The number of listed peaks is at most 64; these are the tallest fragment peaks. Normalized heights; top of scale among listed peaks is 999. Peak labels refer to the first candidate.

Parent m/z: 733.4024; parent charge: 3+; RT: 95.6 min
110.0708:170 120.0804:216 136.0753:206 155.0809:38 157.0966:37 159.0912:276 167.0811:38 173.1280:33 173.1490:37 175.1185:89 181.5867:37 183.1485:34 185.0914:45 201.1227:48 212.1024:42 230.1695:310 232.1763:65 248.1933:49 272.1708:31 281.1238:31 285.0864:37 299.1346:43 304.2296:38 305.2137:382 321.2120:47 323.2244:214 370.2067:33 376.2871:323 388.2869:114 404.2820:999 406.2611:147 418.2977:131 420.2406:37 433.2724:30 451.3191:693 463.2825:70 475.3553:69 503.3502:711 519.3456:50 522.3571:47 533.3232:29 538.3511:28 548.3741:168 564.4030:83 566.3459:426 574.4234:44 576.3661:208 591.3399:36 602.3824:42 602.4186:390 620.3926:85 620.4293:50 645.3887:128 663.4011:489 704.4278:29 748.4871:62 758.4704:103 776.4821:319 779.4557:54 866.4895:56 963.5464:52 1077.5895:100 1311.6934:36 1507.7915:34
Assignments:
  159.0912 Imm-W
  281.1238 internal PSN-H2O
  299.1346 internal PSN
  305.2137 intact tag
  406.2611 b1
  451.3191 y1
  463.2825 b2
  548.3741 a3
  566.3459 y2
  576.3661 b3
  645.3887 b4-H2O
  663.4011 b4
  748.4871 a5
  758.4704 b5-H2O
  776.4821 b5
  779.4557 y4
  866.4895 y5
  963.5464 y6
  1077.5895 b7
Candidate sequences:
1. [TMTpro]-TGLSLWDTGPSNVDK[TMTpro] (high, 99%)
Formula: C85[13C]14H158N20[15N]4O31 | Calculated mass: 2197.1876 Da | Error: -1.0 ppm | Matched intensity: 42% | Bond coverage: 11 of 14 | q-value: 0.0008 | Protein: Serine/threonine-protein kinase Chk1 (Chek1, O35280) | Species: Mus musculus

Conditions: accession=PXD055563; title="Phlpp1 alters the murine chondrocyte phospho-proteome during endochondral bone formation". The sample was taken from Mus musculus. Protein digestion was performed with trypsin. Analysis was carried out on Orbitrap Fusion Lumos.